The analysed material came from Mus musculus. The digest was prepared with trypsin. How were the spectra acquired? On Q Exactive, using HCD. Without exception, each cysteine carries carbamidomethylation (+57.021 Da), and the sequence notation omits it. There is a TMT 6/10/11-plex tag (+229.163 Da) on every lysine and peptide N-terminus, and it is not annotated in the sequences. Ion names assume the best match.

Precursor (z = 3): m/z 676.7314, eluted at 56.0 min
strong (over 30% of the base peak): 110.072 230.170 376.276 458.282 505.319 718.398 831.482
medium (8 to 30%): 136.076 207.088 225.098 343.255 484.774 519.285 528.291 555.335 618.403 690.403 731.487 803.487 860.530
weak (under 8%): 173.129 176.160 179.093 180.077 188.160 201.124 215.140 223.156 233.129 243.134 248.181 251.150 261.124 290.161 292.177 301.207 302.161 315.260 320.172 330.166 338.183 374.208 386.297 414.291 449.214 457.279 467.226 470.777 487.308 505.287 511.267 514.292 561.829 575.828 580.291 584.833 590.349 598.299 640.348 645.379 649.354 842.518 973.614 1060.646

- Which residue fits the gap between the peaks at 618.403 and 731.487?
  The distance between the peaks is 113.084, which fits the residue mass of leucine or isoleucine (L/I), 113.084.

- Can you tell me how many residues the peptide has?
  Length: 13 residues.

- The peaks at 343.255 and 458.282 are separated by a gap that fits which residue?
  A residue mass of 115.027, that of aspartate (D), matches the observed gap of 115.027.

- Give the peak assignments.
  376.276 (y1) | 505.319 (y2) | 618.403 (y3) | 731.487 (y4) | 860.530 (y5) | 973.614 (y6) | 487.308 (y6^2) | 1060.646 (y7) | 343.255 (b1) | 458.282 (b2) | 555.335 (b3) | 718.398 (b4) | 831.482 (b5) | 484.774 (b6^2) | 528.291 (b7^2) | 584.833 (b8^2) | 649.354 (b9^2) | 842.518 (y5-H2O) | 590.349 (y8-H2O^2) | 519.285 (b7-H2O^2) | 575.828 (b8-H2O^2) | 640.348 (b9-H2O^2) | 315.260 (a1) | 690.403 (a4) | 803.487 (a5) | 173.129 (internal SL-CO) | 201.124 (internal SL) | 207.088 (internal HS-H2O) | 215.140 (internal LE-CO) | 223.156 (internal LH-CO) | 225.098 (internal HS) | 233.129 (internal PY-CO) | 243.134 (internal LE) | 251.150 (internal LH) | 261.124 (internal PY) | 320.172 (internal LHS-H2O) | 330.166 (internal SLE) | 338.183 (internal LHS) | 374.208 (internal PYL) | 467.226 (internal HSLE) | 511.267 (internal PYLH) | 598.299 (internal PYLHS) | 110.072 (immonium H) | 136.076 (immonium Y) | 230.170 (cleaved tag)

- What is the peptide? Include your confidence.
  LDPYLHSLELLEK - 99%

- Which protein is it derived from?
  Anaphase-promoting complex subunit 2 (Anapc2, Q8BZQ7), residues 137 to 149.

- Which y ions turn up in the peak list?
  y1, y2, y3, y4, y5, y6 and y7.

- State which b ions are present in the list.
  b1, b2, b3, b4, b5, b6, b7, b8 and b9.

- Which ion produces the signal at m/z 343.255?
  The ion b1 gives the peak at m/z 343.255; it corresponds to the first residue (L), charge 1+.